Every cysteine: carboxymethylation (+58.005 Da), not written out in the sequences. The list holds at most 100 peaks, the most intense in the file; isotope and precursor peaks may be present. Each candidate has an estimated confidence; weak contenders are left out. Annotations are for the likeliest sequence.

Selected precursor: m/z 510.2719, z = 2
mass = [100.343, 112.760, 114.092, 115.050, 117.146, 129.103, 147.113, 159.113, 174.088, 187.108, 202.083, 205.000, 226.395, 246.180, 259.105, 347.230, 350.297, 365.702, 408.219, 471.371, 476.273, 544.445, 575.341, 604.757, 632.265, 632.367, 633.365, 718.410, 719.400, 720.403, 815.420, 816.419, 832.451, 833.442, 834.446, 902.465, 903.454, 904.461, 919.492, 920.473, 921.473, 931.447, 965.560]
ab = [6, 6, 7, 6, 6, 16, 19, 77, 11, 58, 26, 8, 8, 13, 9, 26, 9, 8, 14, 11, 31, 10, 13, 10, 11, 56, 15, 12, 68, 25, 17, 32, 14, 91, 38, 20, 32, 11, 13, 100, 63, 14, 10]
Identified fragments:
147.113,y1 +K
246.180,y2 +V
347.230,y3 +T
476.273,y4 +Q[Deamidated]
575.341,y5 +V
632.367,y6 +G
719.400,y7 +S
833.442,y8 +N
920.473,y9 +S
187.108,b2 +VS
129.103,y1-H2O
815.420,y8-H2O
816.419,y8-NH3
408.219,y8-H2O++
902.465,y9-H2O
903.454,y9-NH3
159.113,a2
174.088,SN-CO internal
202.083,SN internal
259.105,NSG internal
633.365,y6 isotope
720.403,y7 isotope
834.446,y8 isotope
904.461,y9-NH3 isotope
921.473,y9 isotope
Shortlist: {"VSNSGVQ[Deamidated]TVK": "almost certain"}
Modified residues: deamidation on Q7; Calculated mass: 1018.5295 Da; Precursor mass error: -0.2 ppm; Explained intensity: 84%; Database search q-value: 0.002; Stretches of unproven order: none

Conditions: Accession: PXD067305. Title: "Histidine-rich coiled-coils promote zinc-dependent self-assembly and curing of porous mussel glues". The origin of the sample is Mytilus edulis. The protease here was trypsin. Run on Orbitrap Fusion.